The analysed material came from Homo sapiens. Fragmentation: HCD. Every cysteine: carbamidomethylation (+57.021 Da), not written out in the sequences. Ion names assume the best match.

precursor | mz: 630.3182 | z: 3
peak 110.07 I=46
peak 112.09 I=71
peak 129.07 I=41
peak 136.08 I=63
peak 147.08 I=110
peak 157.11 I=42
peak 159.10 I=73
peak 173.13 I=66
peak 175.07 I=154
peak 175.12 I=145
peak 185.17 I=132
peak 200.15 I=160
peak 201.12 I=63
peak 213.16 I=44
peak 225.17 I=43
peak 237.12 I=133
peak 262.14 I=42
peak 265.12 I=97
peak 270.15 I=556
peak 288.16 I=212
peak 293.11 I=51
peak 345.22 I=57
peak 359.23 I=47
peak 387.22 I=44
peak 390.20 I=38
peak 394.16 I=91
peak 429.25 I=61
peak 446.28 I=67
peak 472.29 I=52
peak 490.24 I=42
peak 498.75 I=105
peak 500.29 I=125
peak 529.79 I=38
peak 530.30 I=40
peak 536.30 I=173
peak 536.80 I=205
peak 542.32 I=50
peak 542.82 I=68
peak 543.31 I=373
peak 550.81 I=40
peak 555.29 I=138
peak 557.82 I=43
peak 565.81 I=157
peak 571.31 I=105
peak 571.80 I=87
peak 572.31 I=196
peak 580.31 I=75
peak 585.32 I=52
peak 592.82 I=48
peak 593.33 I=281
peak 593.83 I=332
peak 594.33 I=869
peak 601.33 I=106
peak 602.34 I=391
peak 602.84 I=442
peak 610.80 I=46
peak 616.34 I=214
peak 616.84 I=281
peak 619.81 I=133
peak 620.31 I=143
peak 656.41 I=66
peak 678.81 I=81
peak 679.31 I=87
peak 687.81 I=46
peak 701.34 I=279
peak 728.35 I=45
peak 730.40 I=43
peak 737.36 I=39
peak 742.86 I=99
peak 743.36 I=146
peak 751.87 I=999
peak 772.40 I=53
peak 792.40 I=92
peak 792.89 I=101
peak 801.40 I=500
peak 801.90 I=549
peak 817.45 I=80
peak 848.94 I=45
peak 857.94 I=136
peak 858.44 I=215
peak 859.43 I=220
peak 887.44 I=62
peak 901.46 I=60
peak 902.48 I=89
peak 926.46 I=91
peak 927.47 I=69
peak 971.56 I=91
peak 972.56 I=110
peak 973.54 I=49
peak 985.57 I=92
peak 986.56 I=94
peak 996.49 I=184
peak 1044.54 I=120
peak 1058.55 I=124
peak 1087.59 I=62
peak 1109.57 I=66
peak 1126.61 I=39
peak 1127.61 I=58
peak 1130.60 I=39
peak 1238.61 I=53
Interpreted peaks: {"y(2) +DK": 262.14, "y(3) +Q": 390.20, "y(6) +RPE": 772.40, "y(7) +S": 859.43, "y(8) +H": 996.49, "y(8)^2": 498.75, "y(9) +L": 1109.57, "y(9)^2": 555.29, "y(10) +E": 1238.61, "y(10)^2": 619.81, "y(11)^2 +Y": 701.34, "y(12)^2 +T": 751.87, "y(13)^2 +V": 801.40, "y(14)^2 +L": 857.94, "y(15)^2 +S": 901.46, "b(2) +SS": 175.07, "b(3) +L": 288.16, "b(4) +V": 387.22, "y(8)-NH3^2": 490.24, "y(10)-H2O^2": 610.80, "y(12)-H2O^2": 742.86, "y(12)-NH3^2": 743.36, "y(13)-H2O^2": 792.40, "y(13)-NH3^2": 792.89, "y(14)-H2O^2": 848.94, "b(3)-H2O": 270.15, "a(2)": 147.08, "a(4)": 359.23, "internal TYE": 394.16, "H immonium": 110.07, "R-NH3 immonium": 112.09, "Y immonium": 136.08, "y(10)^2+i": 620.31, "y(13)^2+i": 801.90, "y(14)^2+i": 858.44}
ID: SSLVTYELHSRPEQDK
Chance of being right: 0.99
Modifications: none; Monoisotopic mass: 1887.9327 Da; Cleavages seen: 12 of 15; Stretches of unproven order: R11-E13, D15-K16